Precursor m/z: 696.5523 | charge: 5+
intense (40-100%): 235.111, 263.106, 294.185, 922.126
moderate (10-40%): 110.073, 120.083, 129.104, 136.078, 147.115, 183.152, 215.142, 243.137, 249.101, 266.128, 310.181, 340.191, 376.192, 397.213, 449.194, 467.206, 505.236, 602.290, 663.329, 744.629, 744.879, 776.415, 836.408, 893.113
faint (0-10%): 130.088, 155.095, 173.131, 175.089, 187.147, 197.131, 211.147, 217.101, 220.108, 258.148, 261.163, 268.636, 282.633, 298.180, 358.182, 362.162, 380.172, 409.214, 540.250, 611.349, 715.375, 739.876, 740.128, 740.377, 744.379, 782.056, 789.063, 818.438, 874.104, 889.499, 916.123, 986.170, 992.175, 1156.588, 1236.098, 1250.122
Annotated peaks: y1 at 147.115 | b2 at 263.106 | b3 at 376.192 | b4 at 505.236 | b5 at 602.290 | b6 at 715.375 | y1-H2O at 129.104 | y1-NH3 at 130.088 | b3-H2O at 358.182 | a2 at 235.111 | int(PL-CO) at 183.152 | int(TL-CO) at 187.147 | int(TL-H2O) at 197.131 | int(PL) at 211.147 | int(TL) at 215.142 | int(LE) at 243.137 | int(EK) at 258.148 | int(FL) at 261.163 | int(PLS) at 298.180 | int(LEP) at 340.191 | imm. F at 120.083 | imm. Y at 136.078
ID: DFLEPLSGLYTC[+57.0215]TLSYKTVKAETQEEKTVK
Probability correct: 0.90
Mods: carbamidomethylation on C12
Molecular formula: C155H248N36O52S
Explained intensity: 47%
Protein's organism: Homo sapiens
Measured neutral mass: 3477.725 Da
Residues the ladder does not order: D1-F2, S7-V29

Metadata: Species: Homo sapiens. The peptides result from digestion with trypsin. Ions fragmented via HCD.